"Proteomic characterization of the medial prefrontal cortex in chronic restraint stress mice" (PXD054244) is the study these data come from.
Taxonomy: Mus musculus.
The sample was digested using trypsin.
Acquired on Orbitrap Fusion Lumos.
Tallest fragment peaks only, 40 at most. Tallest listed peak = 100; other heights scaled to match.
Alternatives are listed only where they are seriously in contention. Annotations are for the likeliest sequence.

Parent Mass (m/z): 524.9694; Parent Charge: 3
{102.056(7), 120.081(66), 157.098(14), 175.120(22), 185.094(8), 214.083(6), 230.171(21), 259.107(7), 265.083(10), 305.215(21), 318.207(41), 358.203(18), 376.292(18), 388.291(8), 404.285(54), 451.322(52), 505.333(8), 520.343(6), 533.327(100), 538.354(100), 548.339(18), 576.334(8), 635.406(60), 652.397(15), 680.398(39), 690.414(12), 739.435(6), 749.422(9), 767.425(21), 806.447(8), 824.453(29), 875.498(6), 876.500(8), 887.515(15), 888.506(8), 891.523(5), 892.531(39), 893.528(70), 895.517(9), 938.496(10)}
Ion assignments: y1 at 451.322 | y2 at 538.354 | y3 at 635.406 | y3(2+) at 318.207 | b1 at 404.285 | b2 at 533.327 | b3 at 680.398 | b4 at 767.425 | b5 at 824.453 | b6 at 938.496 | y2-H2O at 520.343 | y6-H2O at 875.498 | b4-H2O at 749.422 | b5-H2O at 806.447 | a1 at 376.292 | a2 at 505.333 | a3 at 652.397 | a4 at 739.435 | int. PS-CO at 157.098 | int. PS at 185.094 | int. SGN at 259.107 | E immonium at 102.056 | F immonium at 120.081 | intact tag at 305.215
Candidate: (tmtpro)-VEFSGNPSK(tmtpro)
Estimated confidence: 99%
Modifications: a TMTpro tag on the N-terminus and a TMTpro tag on K9
Calculated monoisotopic mass: 1571.8805 Da
Mass error: +3.8 ppm
Explained intensity: 72%
Protein match: Sodium channel regulatory subunit beta-2 (Scn2b, Q56A07)
Protein positions: 99-107